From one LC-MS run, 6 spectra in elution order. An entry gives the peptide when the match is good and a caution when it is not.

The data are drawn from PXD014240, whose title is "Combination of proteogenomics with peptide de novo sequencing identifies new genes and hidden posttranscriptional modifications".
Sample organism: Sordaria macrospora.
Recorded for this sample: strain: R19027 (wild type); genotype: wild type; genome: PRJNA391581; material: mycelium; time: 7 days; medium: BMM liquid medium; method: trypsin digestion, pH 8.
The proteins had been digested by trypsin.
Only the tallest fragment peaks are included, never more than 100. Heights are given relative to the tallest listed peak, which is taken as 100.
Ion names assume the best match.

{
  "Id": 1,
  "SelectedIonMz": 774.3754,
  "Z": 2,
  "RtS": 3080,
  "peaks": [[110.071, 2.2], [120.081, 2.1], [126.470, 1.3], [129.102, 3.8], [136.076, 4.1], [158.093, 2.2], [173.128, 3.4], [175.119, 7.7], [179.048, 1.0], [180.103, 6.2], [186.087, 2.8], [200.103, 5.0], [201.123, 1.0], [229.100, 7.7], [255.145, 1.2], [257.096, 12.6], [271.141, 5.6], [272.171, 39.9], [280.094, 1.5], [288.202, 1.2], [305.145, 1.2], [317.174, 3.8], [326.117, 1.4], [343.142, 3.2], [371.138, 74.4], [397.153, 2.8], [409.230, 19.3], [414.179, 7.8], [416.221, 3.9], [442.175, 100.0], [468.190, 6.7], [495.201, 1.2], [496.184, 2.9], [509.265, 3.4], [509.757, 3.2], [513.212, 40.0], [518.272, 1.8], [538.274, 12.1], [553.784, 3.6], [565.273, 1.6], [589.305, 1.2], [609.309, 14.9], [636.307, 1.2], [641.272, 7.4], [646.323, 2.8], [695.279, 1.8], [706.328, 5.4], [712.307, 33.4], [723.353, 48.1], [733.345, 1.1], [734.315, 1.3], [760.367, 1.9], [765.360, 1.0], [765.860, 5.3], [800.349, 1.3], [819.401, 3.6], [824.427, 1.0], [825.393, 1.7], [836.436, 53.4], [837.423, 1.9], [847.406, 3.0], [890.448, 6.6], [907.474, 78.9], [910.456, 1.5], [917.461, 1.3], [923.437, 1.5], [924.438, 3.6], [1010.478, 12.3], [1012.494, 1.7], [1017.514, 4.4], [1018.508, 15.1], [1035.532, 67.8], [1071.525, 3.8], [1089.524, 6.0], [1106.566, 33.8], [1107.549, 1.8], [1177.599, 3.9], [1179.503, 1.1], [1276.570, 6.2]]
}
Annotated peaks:
- 442.175: b4
- 907.474: y8
- 371.138: b3
- 1035.532: y9
- 836.436: y7
- 723.353: y6
- 513.212: b5
- 272.171: y2
- 1106.566: y10
- 712.307: b7
- 409.230: y3
- 1018.508: y9-NH3
- 609.309: y5
- 257.096: b2
- 1010.478: b10
- 538.274: y4
- 414.179: a4
- 229.100: a2
- 175.119: y1
- 641.272: b6
- 890.448: y8-NH3
- 1276.570: b12
- 271.141: int AAQ
- 706.328: y6-NH3
- 765.860: prec-NH3++
- 200.103: int AQ
- 1017.514: y9-H2O
- 1177.599: y11
- 819.401: y7-NH3
- 553.784: y10++
- 509.265: y9-H2O++
- 343.142: a3
- 509.757: y9-NH3++
- 496.184: b5-NH3
- 646.323: y12++
- 186.087: int NA
- 110.071: imm. H
- 158.093: y1-NH3
- 518.272: y9++
- 695.279: b7-NH3
- 825.393: b8
- 255.145: y2-NH3
- 495.201: b5-H2O
- 589.305: y11++
- 765.360: prec-H2O++
What it could be:
#1 C[Pyro-carbamidomethyl]LNAAQALNAEHPR | favoured, 75%
#2 something unlisted | outside chance, 25%
Measured neutral mass: 1546.736 Da

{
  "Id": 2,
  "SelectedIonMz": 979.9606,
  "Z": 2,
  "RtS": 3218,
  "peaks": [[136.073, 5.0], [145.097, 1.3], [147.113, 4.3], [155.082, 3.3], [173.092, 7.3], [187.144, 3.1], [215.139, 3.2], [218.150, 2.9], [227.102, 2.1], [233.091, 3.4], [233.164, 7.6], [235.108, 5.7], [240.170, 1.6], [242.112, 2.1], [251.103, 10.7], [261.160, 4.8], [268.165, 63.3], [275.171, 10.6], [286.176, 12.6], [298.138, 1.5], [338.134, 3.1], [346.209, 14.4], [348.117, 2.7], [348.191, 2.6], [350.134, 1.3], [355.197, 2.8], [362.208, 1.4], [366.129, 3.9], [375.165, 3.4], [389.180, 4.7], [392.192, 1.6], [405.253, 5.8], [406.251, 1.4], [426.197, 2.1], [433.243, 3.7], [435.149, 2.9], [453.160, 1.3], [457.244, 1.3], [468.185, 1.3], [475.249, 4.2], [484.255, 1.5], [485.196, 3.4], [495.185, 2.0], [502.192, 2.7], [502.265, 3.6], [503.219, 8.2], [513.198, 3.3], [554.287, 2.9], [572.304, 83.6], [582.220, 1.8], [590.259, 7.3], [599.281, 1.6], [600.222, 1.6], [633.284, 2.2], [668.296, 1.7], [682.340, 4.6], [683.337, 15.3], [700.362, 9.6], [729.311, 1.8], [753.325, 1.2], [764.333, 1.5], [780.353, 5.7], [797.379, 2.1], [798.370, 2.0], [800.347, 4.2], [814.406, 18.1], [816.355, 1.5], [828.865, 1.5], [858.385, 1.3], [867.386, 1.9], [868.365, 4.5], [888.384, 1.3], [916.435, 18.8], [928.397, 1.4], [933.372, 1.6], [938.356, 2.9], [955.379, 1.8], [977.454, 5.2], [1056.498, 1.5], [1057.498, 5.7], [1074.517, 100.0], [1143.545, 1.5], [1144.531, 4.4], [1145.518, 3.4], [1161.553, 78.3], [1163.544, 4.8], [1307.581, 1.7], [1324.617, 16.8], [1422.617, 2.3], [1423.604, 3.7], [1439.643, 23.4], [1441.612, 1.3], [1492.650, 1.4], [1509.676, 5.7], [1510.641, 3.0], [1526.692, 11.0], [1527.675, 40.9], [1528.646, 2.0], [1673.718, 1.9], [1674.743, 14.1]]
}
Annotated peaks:
- 1074.517: y10
- 572.304: y6
- 1161.553: y11
- 268.165: b3-H2O
- 1439.643: y13
- 814.406: y8
- 1324.617: y12
- 683.337: y7-NH3
- 346.209: y4
- 286.176: b3
- 251.103: int YS
- 275.171: y3
- 700.362: y7
- 233.164: int IF-CO
- 173.092: b2
- 1057.498: y10-NH3
- 780.353: b7-H2O
- 235.108: int FS
- 136.073: imm. Y
- 261.160: int IF
- 868.365: b8-NH3
- 1144.531: y11-NH3
- 147.113: y1
- 475.249: y5
- 366.129: int SN[Deamidated]Y
- 433.243: b4
- 502.265: b5-H2O
- 1145.518: b10
- 233.091: int YS-H2O
- 375.165: int PYN
- 513.198: int FSN[Deamidated]Y
- 155.082: b2-H2O
- 215.139: int TI
- 187.144: int TI-CO
- 554.287: y6-H2O
- 218.150: y2
- 348.117: int SN[Deamidated]Y-H2O
- 348.191: int IFS
- 1422.617: y13-NH3
- 227.102: int PE
- 797.379: y8-NH3
- 426.197: int QPEA
- 798.370: b7
- 867.386: b8-H2O
- 1307.581: y12-NH3
- 298.138: int PEA
- 1143.545: y11-H2O
- 828.865: y15-NH3++
- 362.208: int TIF
- 453.160: int SN[Deamidated]YS
- 145.097: a2
- 350.134: int FSN[Deamidated]
- 457.244: y5-H2O
What it could be:
#1 ATIFSN[Deamidated]YSPYNQPEAGAK | secure, 99%
Mods: deamidation on N6
Monoisotopic mass: 1957.9058 Da
Measured neutral mass: 1957.907 Da

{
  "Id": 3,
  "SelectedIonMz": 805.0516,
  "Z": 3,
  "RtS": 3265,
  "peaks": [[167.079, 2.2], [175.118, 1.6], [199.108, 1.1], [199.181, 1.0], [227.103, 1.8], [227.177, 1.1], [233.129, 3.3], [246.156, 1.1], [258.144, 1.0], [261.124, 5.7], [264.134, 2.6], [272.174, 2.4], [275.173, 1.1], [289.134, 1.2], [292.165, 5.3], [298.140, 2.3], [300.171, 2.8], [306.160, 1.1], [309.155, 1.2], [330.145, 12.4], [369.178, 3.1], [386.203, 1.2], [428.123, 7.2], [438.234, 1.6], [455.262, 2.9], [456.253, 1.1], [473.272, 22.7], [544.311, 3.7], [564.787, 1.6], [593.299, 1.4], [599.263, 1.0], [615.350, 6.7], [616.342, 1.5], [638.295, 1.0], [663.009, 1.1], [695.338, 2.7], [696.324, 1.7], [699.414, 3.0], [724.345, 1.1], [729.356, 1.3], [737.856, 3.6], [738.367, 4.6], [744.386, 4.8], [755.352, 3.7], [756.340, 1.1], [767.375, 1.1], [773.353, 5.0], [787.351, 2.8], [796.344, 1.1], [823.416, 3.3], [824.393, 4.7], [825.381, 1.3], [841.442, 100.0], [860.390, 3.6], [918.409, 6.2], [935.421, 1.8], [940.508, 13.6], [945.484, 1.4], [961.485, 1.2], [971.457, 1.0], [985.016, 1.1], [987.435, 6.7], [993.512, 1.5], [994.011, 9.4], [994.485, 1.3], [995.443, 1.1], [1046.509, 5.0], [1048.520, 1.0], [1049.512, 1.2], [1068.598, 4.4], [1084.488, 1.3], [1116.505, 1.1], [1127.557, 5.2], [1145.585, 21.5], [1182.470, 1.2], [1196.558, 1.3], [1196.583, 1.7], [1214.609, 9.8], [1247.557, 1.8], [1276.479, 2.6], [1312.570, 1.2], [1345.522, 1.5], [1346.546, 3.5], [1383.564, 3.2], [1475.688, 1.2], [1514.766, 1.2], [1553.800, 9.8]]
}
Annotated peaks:
- 841.442: y8
- 473.272: y4
- 940.508: y9
- 330.145: b3-H3PO4
- 428.123: b3
- 615.350: y6
- 261.124: b2
- 292.165: int YK
- 744.386: y7
- 1068.598: y10
- 544.311: y5
- 755.352: int PPKDMW
- 737.856: b12-H3PO4++
- 233.129: a2
- 369.178: int PEAA
- 455.262: y4-H2O
- 298.140: int PEA
- 935.421: b15++
- 227.103: int PE
- 1247.557: b10-H3PO4
- 438.234: int PPKD
- 616.342: y11++
- 1345.522: b10
- 993.512: y17++
- 1084.488: b9-H3PO4
- 1182.470: b9
- 456.253: y4-NH3
- 199.108: int PT
- 275.173: y2
- 767.375: b7-H3PO4
- 258.144: y2-NH3
What it could be:
#1 YPS[Phospho]PPKDMWYKVPEAAPTQK | secure, 99%
Mods: phosphorylation on S3
Monoisotopic mass: 2412.1225 Da
Measured neutral mass: 2412.133 Da

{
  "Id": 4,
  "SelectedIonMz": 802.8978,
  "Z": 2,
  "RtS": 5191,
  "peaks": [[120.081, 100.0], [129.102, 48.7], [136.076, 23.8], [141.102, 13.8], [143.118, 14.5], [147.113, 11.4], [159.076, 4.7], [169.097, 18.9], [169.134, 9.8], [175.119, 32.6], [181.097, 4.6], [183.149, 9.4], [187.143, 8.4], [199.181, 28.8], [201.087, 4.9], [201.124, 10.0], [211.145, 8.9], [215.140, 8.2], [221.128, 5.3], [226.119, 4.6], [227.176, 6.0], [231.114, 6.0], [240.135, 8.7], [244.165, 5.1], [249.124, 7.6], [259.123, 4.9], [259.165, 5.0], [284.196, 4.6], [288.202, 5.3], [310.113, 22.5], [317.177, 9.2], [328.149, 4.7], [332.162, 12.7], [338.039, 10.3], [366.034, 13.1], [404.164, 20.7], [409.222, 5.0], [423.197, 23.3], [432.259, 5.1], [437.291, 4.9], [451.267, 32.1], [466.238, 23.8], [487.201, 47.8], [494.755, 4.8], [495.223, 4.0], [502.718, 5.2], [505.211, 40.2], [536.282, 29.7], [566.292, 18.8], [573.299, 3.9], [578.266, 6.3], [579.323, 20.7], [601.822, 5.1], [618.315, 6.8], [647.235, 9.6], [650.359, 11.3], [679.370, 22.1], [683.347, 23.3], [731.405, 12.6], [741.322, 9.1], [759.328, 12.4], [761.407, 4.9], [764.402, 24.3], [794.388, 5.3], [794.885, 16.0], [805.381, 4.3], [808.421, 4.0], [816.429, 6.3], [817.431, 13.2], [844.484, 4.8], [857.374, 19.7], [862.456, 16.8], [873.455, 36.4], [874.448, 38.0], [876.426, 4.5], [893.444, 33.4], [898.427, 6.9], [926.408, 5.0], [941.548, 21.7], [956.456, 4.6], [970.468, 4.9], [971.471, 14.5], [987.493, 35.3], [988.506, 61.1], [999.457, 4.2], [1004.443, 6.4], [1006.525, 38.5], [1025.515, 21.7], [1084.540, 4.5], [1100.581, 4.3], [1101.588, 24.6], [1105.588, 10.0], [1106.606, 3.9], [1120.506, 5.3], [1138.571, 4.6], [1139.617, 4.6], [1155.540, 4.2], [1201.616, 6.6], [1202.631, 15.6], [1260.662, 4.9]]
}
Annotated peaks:
- 120.081: imm. F
- 487.201: b4-H2O
- 505.211: b4
- 873.455: y7
- 987.493: y8
- 175.119: y1
- 451.267: y3
- 136.076: imm. Y
- 423.197: int GHLD
- 679.370: y5
- 404.164: b3
- 566.292: y4
- 731.405: y12++
- 898.427: a8
- 1201.616: y10
- 816.429: y6
- 794.388: prec-NH3++
- 288.202: y2
- 926.408: b8
- 970.468: y8-NH3
- 1100.581: y9
What it could be:
#1 C[Pyro-carbamidomethyl]LFTLNGHLDYIR | probable, 90%
Mods: cyclised carbamidomethylation on C1
Monoisotopic mass: 1603.7817 Da
Measured neutral mass: 1603.781 Da

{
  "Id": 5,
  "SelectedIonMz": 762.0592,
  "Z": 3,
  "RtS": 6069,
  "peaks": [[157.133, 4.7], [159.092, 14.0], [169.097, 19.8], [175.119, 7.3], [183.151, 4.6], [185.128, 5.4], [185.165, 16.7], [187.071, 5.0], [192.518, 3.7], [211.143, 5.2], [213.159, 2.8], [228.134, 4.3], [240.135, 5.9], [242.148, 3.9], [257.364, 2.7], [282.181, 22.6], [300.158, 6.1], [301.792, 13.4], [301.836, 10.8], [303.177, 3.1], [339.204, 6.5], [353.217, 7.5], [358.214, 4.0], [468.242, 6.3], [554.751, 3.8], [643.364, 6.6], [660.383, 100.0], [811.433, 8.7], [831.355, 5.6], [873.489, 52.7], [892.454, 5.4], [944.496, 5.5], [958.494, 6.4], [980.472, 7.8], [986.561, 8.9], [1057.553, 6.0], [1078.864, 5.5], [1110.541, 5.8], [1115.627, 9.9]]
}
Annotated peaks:
- 660.383: y5
- 873.489: y7
- 159.092: imm. W
- 1115.627: y9
- 986.561: y8
- 175.119: y1
- 643.364: y5-NH3
- 339.204: int PLQ
- 468.242: int PLQE
- 300.158: b3
- 831.355: b7
- 211.143: int PL
- 187.071: b2
- 183.151: int PL-CO
- 228.134: int IN
- 358.214: int PFL
- 242.148: int LQ
- 303.177: y2
What it could be:
#1 GELWEDTPLQEINVPFLQR | secure, 99%
Mods: none
Monoisotopic mass: 2283.1535 Da
Measured neutral mass: 2283.156 Da
Termini: one end was not made by the enzyme

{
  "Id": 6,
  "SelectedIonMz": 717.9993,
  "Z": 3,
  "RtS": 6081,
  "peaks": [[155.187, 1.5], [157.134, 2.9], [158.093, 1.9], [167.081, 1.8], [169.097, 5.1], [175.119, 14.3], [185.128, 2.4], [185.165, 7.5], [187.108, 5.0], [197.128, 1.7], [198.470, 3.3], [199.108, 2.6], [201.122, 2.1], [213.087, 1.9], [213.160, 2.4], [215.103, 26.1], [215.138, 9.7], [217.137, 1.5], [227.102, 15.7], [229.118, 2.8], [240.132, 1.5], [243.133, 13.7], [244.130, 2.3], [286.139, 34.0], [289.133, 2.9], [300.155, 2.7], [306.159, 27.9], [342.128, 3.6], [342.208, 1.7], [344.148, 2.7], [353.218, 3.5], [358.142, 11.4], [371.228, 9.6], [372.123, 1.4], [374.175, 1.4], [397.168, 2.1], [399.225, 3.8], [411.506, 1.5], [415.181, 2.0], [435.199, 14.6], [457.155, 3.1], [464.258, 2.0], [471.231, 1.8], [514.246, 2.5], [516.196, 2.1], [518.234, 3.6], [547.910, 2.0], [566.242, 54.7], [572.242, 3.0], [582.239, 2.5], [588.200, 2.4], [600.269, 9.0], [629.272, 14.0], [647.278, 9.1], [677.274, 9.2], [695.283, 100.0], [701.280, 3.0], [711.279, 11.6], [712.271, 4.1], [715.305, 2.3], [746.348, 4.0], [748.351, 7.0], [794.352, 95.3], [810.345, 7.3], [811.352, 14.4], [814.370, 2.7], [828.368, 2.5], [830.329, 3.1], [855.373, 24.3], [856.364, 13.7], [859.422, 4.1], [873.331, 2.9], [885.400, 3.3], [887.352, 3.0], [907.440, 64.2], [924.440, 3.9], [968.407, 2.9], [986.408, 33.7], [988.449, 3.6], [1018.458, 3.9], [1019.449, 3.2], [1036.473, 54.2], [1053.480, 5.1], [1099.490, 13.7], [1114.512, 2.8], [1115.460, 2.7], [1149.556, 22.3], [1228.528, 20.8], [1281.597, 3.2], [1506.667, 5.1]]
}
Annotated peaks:
- 695.283: y5
- 794.352: y6
- 907.440: y7
- 566.242: y4
- 1036.473: y8
- 286.139: b3
- 306.159: y2
- 215.103: b2
- 855.373: b8
- 1149.556: y9
- 227.102: int PE
- 435.199: y3
- 175.119: y1
- 629.272: b6
- 243.133: int LE
- 215.138: int LE-CO
- 371.228: a4
- 677.274: y5-H2O
- 185.165: int LV-CO
- 810.345: y13-H2O++
- 187.108: a2
- 1018.458: y8-H2O
- 399.225: b4
- 342.128: int DPE
- 1019.449: y8-NH3
- 457.155: int DDPE
- 289.133: y2-NH3
- 157.134: int AI-CO
- 229.118: int ID
- 300.155: int DAI
- 344.148: int IDD
- 199.108: int PE-CO
- 514.246: b5
- 213.160: int LV
- 185.128: int AI
- 201.122: int ID-CO
- 415.181: int DAID
- 158.093: y1-NH3
- 213.087: int DP
What it could be:
#1 VDAIDDPEM[Oxidation]LELVEMEMR with an M+1 precursor | probable, 90%
Mods: oxidation on M9
Monoisotopic mass: 2149.9581 Da
Measured neutral mass: 2150.976 Da (M+1 peak)